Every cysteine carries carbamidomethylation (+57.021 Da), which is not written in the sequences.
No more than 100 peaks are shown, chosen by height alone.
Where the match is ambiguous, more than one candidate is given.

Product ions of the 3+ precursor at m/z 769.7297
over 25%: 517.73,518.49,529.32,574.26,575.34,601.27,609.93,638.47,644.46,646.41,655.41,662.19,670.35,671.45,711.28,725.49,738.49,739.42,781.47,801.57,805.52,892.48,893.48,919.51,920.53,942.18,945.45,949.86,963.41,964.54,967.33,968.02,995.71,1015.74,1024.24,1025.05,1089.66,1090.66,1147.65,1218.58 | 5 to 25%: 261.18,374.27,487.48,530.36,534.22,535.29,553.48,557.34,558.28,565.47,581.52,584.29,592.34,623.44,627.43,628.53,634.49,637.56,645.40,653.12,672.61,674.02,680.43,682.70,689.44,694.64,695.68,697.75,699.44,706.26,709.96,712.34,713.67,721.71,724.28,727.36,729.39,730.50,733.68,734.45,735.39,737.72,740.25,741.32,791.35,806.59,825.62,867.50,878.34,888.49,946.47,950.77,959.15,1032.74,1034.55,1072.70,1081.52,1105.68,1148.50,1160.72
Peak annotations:
1024.24 b20++
574.26 b11++
609.93 b12++
919.51 y8+
638.47 b13++
967.33 b19++
963.41 b9+
601.27 y5+
805.52 y7+
1089.66 y10+
945.45 b9-H2O+
920.53 y8+ isotope
1218.58 b12+
995.71 y20++
1090.66 y10+ isotope
806.59 y7+ isotope
261.18 y2+
1034.55 b10+
374.27 y3+
946.47 b9-H2O+ isotope
1032.74 y9+
1160.72 y11+
637.56 y12++
ID: (+42.01)-FQSGSSAQQAIAGLNGFNILNK
Reliability: weak, 45%
Other candidates: -

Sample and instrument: Sample origin: Trypanosoma cruzi Dm28c. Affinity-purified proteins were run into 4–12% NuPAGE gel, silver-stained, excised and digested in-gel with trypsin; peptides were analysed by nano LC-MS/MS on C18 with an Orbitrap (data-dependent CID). Sample conditions: strain: Dm28c; treatment: pull-down bait TcSub2. The digesting enzyme was trypsin. The instrument in this experiment was LTQ Orbitrap XL ETD. Low-resolution MS/MS; allow 0.5 m/z on fragment masses.